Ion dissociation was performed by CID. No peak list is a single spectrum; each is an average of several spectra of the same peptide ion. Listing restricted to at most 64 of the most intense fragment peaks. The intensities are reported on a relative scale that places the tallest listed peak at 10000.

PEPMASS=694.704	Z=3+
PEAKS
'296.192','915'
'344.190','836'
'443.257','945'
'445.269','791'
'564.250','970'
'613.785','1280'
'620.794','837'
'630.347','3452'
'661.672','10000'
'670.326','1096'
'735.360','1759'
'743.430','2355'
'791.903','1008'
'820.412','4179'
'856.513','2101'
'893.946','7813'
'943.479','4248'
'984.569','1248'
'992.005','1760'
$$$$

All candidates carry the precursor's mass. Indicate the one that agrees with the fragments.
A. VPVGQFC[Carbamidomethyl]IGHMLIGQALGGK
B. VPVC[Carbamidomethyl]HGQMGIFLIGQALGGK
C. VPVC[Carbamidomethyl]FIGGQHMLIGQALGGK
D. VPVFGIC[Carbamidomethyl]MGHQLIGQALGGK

VPVFGIC[Carbamidomethyl]MGHQLIGQALGGK, option D.

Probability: 0.99
Matched peaks: 296.192 b3, 344.190 internal PVF, 443.257 b4, 445.269 y5, 613.785 b11^2+, 630.347 y7, 661.672 y19^3+, 670.326 b12^2+, 735.360 y14^2+, 743.430 y8, 791.903 y15^2+, 820.412 y16^2+, 856.513 y9, 893.946 y17^2+, 943.479 y18^2+, 984.569 y10, 992.005 y19^2+